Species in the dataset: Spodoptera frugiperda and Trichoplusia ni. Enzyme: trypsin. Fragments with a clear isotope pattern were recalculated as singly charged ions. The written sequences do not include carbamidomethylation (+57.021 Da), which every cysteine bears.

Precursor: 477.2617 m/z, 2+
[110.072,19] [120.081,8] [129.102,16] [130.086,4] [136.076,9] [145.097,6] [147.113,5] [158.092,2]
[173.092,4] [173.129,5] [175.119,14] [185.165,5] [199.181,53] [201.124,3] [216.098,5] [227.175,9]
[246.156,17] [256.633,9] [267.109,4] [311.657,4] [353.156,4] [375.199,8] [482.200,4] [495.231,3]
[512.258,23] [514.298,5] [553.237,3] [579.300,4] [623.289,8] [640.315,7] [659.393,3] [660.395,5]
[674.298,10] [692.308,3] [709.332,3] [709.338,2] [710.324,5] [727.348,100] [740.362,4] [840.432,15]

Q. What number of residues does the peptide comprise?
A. 8 residues in total.

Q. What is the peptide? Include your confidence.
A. LISQHEAR
P(correct): 99%
Competing matches: none

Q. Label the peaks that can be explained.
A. 110.072 (imm. H) | 158.092 (y1-NH3) | 173.129 (internal-IS-CO) | 175.119 (y1) | 199.181 (a2) | 201.124 (internal-IS) | 216.098 (internal-SQ) | 227.175 (b2) | 246.156 (y2) | 256.633 (y4 2+) | 267.109 (internal-HE) | 311.657 (y5-H2O 2+) | 353.156 (internal-SQH) | 375.199 (y3) | 482.200 (internal-SQHE) | 495.231 (y4-NH3) | 512.258 (y4) | 623.289 (y5-NH3) | 640.315 (y5) | 709.338 (y6-H2O) | 710.324 (y6-NH3) | 727.348 (y6) | 840.432 (y7)

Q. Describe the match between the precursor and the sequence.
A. The calculated m/z comes out at 477.2618, for an error of -0.2 ppm.

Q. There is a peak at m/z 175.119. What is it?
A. The m/z 175.119 peak is y1, meaning the last residue (R), charge 1+.

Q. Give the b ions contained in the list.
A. b2.